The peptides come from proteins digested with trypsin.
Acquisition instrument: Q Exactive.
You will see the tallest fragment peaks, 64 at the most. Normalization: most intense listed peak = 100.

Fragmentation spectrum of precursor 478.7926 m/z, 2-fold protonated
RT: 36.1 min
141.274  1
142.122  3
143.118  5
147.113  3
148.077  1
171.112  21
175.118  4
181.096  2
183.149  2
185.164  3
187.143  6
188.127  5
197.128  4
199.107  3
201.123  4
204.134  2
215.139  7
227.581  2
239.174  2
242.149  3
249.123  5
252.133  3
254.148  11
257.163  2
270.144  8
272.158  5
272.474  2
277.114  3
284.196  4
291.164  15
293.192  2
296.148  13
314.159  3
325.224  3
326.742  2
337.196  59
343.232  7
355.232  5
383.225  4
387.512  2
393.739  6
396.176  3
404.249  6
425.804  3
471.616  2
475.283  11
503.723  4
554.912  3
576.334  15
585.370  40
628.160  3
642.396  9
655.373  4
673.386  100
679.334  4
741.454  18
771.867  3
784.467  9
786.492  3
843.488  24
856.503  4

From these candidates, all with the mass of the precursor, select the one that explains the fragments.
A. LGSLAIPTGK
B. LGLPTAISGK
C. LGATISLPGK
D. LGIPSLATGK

B. b and y ions with a match: 5 for A, 12 for B, 6 for C and 9 for D.

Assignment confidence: 0.99
Fragment annotation: 143.118 is a2; 147.113 is y1; 171.112 is b2; 181.096 is int. PT-18; 199.107 is int. PT; 201.123 is int. IS; 204.134 is y2; 252.133 is int. PTA-18; 254.148 is int. AIS-18; 270.144 is int. PTA; 272.158 is int. AIS; 284.196 is b3; 291.164 is y3; 337.196 is y7^2; 383.225 is int. LPTA; 393.739 is y8^2; 404.249 is y4; 475.283 is y5; 576.334 is y6; 655.373 is y7-18; 673.386 is y7; 843.488 is y9